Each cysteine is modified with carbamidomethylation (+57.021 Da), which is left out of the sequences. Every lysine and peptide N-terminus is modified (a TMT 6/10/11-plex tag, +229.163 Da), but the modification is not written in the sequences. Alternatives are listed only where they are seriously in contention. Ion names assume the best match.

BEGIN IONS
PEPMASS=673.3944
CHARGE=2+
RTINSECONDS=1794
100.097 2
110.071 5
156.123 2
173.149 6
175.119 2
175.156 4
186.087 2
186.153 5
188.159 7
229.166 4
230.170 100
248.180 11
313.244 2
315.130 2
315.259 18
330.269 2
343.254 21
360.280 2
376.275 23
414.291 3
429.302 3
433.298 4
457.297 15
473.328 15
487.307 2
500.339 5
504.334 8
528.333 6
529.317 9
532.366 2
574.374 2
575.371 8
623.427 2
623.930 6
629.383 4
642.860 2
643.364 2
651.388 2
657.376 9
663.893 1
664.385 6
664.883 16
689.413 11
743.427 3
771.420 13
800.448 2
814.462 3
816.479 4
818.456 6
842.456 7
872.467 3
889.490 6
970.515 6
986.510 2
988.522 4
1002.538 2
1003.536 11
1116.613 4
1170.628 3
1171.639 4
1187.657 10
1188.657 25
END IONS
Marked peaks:
  186.087 internal-NA
  230.170 tag ion
  315.130 internal-NAE
  315.259 a1
  343.254 b1
  376.275 y1
  429.302 a2
  457.297 b2
  487.307 y2-NH3
  500.339 a3
  504.334 y2
  528.333 b3
  575.371 y3
  629.383 a4
  657.376 b4
  664.385 p-H2O 2+
  664.883 p-NH3 2+
  689.413 y4
  743.427 a5
  771.420 b5
  800.448 y5-H2O
  814.462 a6
  818.456 y5
  842.456 b6
  872.467 y6-NH3
  889.490 y6
  970.515 b7
  986.510 y7-NH3
  1003.536 y7
Candidate peptides:
#1 LNAENAQK [0.99]
Precursor error: -1.8 ppm
Neutral mass: 1344.774 Da
Peptide ends: one end was not made by the enzyme

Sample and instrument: organism=Oreochromis niloticus niloticus. Experimental condition: fraction: 10. Digestion enzyme: trypsin. These are HCD spectra acquired on Q Exactive.